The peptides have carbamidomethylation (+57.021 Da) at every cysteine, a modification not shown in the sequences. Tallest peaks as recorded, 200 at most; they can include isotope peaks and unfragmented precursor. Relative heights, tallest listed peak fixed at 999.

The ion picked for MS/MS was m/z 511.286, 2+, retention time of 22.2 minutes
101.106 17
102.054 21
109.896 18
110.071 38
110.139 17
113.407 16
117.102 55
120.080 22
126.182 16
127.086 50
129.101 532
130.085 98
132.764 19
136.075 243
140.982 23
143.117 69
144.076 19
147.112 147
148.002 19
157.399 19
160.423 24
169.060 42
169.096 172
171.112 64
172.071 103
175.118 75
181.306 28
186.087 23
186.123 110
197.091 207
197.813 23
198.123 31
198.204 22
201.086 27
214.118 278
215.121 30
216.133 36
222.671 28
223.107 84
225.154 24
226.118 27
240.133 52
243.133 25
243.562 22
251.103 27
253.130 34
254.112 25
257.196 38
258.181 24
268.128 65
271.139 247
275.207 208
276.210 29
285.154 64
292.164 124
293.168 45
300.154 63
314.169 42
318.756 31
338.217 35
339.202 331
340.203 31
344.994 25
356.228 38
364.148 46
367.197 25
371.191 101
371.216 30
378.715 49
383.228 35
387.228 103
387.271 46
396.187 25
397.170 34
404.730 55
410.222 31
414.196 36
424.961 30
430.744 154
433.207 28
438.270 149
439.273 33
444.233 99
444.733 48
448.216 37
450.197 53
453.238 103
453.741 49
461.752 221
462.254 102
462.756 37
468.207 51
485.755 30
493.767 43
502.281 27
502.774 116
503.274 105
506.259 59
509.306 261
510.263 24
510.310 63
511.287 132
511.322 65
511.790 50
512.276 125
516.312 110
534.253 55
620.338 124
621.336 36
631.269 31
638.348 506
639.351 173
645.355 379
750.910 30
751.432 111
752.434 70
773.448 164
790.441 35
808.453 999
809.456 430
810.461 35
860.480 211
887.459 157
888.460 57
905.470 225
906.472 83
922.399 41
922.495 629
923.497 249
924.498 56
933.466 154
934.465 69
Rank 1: VNGLEAYKK (0.99)
Chemical formula: C46H76N12O14
Calculated mass: 1020.5604 Da
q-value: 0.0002
Source protein: SprE (sprE, A1E5T9)
Organism: Flavobacterium johnsoniae
Marked peaks: imm(K) (101.106); imm(E) (102.054); y(1)-H2O (129.101); y(1)-NH3 (130.085); imm(Y) (136.075); GL-CO internal (143.117); NG-CO internal (144.076); y(1) (147.112); GL internal (171.112); NG internal (172.071); a(2) (186.123); b(2)-NH3 (197.091); EA internal (201.086); b(2) (214.118); b(2) isotope (215.121); LE internal (243.133); b(3)-H2O (253.130); b(3)-NH3 (254.112); y(2)-H2O (257.196); y(2)-NH3 (258.181); b(3) (271.139); y(2) (275.207); y(2) isotope (276.210); NGL internal (285.154); YK internal (292.164); YK internal isotope (293.168); GLE internal (300.154); LEA internal (314.169); EAY internal (364.148); b(4)-NH3 (367.197); GLEA internal (371.191); y(7)²⁺ (404.730); NGLE internal (414.196); y(3) (438.270); y(3) isotope (439.273); y(8)-NH3²⁺ (453.238); y(8)-NH3²⁺ isotope (453.741); y(8)²⁺ (461.752); y(8)²⁺ isotope (462.254); y(8)²⁺ 2nd isotope (462.756); precursor-H2O²⁺ (502.281); precursor-NH3²⁺ (502.774); precursor-NH3²⁺ isotope (503.274); y(4) (509.306); y(4) isotope (510.310); precursor²⁺ (511.287); precursor²⁺ isotope (511.790); y(5)-H2O (620.338); y(5)-H2O isotope (621.336); y(5) (638.348); y(5) isotope (639.351); y(6) (751.432); y(6) isotope (752.434); y(7)-H2O (790.441); y(7) (808.453); y(7) isotope (809.456); y(7) 2nd isotope (810.461); y(8)-NH3 (905.470); y(8)-NH3 isotope (906.472); y(8) (922.495); y(8) isotope (923.497); y(8) 2nd isotope (924.498)
Probably mixed in: YSKEELVR (2+), giving y(1) (175.118); b(2) (251.103); y(3) (387.271); y(4) (516.312); y(5) (645.355); y(6) (773.448); y(7) (860.480)

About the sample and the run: This one is from Flavobacterium johnsoniae UW101. Experimental condition: strain: UW101; extract: SDS-PAGE gel bands, trypsin digest. Enzymatic digestion was performed using trypsin. The peptides were measured on Orbitrap Fusion Lumos.